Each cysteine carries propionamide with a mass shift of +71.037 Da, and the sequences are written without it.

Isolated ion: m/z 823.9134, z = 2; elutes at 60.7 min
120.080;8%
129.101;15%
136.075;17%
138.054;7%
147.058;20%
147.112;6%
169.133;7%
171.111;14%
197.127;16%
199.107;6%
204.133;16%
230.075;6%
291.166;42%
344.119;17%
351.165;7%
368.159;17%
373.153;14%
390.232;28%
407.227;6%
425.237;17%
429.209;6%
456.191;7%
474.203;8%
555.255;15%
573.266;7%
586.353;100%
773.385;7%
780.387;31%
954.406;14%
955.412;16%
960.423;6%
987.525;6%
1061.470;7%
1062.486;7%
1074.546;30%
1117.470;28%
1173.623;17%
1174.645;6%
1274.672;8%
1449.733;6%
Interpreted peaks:
mz,ion
147.112,y1
204.133,y2
291.166,y3
390.232,y4
586.353,y6
987.525,y9
1074.546,y10
1173.623,y11
1274.672,y12
773.385,y14++
199.107,b2
373.153,b3
474.203,b4
573.266,b5
1061.470,b9
129.101,y1-H2O
456.191,b4-H2O
555.255,b5-H2O
171.111,a2
169.133,internal PV-CO
197.127,internal PV
Best candidate: TPCTVSCNIPVVSGK, 99%
Modifications: only the fixed ones
Chemical formula: C69H119N19O23S2
Monoisotopic mass: 1645.8168 Da
Bond coverage: 11 of 14
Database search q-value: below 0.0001
Taxon: Homo sapiens
Measured neutral mass: 1645.812 Da

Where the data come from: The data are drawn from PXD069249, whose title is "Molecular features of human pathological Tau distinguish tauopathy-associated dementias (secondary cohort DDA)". The material is from Homo sapiens. Sample conditions: material: brain tissue, Brodmann area 39; extract: sarkosyl-insoluble fraction; clinical group: corticobasal degeneration. Protease used: trypsin. Instrument = Q Exactive HF; fragmentation = HCD.